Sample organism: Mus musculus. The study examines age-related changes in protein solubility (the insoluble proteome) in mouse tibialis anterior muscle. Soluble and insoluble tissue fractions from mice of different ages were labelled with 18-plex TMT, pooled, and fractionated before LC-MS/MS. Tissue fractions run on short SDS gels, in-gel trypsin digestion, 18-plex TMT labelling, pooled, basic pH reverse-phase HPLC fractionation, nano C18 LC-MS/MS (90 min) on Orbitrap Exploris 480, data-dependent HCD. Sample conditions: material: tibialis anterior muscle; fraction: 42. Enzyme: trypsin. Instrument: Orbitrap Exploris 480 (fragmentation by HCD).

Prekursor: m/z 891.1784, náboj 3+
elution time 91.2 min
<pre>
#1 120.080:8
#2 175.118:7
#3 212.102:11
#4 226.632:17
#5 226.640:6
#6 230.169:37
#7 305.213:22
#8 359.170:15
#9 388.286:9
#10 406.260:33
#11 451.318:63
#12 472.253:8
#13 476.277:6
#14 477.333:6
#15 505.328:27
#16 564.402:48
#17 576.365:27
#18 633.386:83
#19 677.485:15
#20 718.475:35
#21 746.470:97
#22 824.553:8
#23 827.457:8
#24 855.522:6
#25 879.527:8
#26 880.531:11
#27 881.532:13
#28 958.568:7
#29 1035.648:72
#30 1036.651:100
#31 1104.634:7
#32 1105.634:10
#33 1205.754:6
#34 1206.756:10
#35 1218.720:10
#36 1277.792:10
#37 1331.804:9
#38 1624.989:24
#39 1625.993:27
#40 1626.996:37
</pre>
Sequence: [TMTpro]-VTYENLTTGIVAIHSGFK[TMTpro]L - low
Precursor neutral mass: 2670.513 Da
Identified fragments:
<pre>
#1 120.080:8 immonium F
#2 175.118:7 ?
#3 212.102:11 ?
#4 226.632:17 ?
#5 226.640:6 ?
#6 230.169:37 ?
#7 305.213:22 whole tag
#8 359.170:15 ?
#9 388.286:9 ?
#10 406.260:33 ?
#11 451.318:63 ?
#12 472.253:8 ?
#13 476.277:6 ?
#14 477.333:6 a2
#15 505.328:27 b2
#16 564.402:48 y2
#17 576.365:27 ?
#18 633.386:83 ?
#19 677.485:15 ?
#20 718.475:35 ?
#21 746.470:97 ?
#22 824.553:8 ?
#23 827.457:8 ?
#24 855.522:6 y5
#25 879.527:8 ?
#26 880.531:11 ?
#27 881.532:13 ?
#28 958.568:7 ?
#29 1035.648:72 ?
#30 1036.651:100 ?
#31 1104.634:7 ?
#32 1105.634:10 y7
#33 1205.754:6 ?
#34 1206.756:10 ?
#35 1218.720:10 ?
#36 1277.792:10 ?
#37 1331.804:9 ?
#38 1624.989:24 ?
#39 1625.993:27 ?
#40 1626.996:37 ?
</pre>